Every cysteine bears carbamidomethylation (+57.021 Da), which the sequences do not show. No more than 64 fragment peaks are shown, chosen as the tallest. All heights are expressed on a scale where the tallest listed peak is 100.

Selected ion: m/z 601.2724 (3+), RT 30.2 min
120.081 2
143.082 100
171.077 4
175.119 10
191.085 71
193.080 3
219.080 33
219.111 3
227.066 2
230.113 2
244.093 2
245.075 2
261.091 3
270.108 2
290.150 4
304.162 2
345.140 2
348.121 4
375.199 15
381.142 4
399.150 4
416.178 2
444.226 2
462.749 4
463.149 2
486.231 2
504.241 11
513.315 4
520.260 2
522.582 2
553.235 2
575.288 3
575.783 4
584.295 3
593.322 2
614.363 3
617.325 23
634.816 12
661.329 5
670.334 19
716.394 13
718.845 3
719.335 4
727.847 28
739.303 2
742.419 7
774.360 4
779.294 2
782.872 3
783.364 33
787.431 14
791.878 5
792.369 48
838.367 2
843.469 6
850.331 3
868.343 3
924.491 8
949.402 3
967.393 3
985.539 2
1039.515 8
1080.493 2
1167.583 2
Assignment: SMQ[Deamidated]DATQDHAVLEAER (99%)
Molecular formula: C72H116N22O30S | Theoretical neutral mass: 1800.7948 Da | Error: +0.3 ppm | Share of listed intensity explained: 68% | Source protein: Cingulin (CGN, Q9P2M7) | Residues: 532-547 | Species: Homo sapiens | Observed mass: 1800.795 Da
Assignments:
120.081 2 unassigned
143.082 100 unassigned
171.077 4 unassigned
175.119 10 y1
191.085 71 a2
193.080 3 unassigned
219.080 33 b2
219.111 3 unassigned
227.066 2 unassigned
230.113 2 int TQ
244.093 2 int QD
245.075 2 int Q[Deamidated]D
261.091 3 int MQ[Deamidated]
270.108 2 unassigned
290.150 4 unassigned
304.162 2 y2
345.140 2 int TQD
348.121 4 b3
375.199 15 y3
381.142 4 unassigned
399.150 4 unassigned
416.178 2 int DATQ
444.226 2 unassigned
462.749 4 y8(2+)
463.149 2 b4
486.231 2 y4-H2O
504.241 11 y4
513.315 4 unassigned
520.260 2 y9(2+)
522.582 2 unassigned
553.235 2 unassigned
575.288 3 y10-H2O(2+)
575.783 4 y10-NH3(2+)
584.295 3 y10(2+)
593.322 2 unassigned
614.363 3 unassigned
617.325 23 y5
634.816 12 y11(2+)
661.329 5 y12-H2O(2+)
670.334 19 y12(2+)
716.394 13 y6
718.845 3 y13-H2O(2+)
719.335 4 y13-NH3(2+)
727.847 28 y13(2+)
739.303 2 unassigned
742.419 7 unassigned
774.360 4 unassigned
779.294 2 unassigned
782.872 3 unassigned
783.364 33 y14-H2O(2+)
787.431 14 y7
791.878 5 unassigned
792.369 48 y14(2+)
838.367 2 unassigned
843.469 6 unassigned
850.331 3 unassigned
868.343 3 unassigned
924.491 8 y8
949.402 3 unassigned
967.393 3 unassigned
985.539 2 unassigned
1039.515 8 y9
1080.493 2 unassigned
1167.583 2 y10

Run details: Sample organism: Homo sapiens. The digesting enzyme was trypsin. Fragmentation by HCD.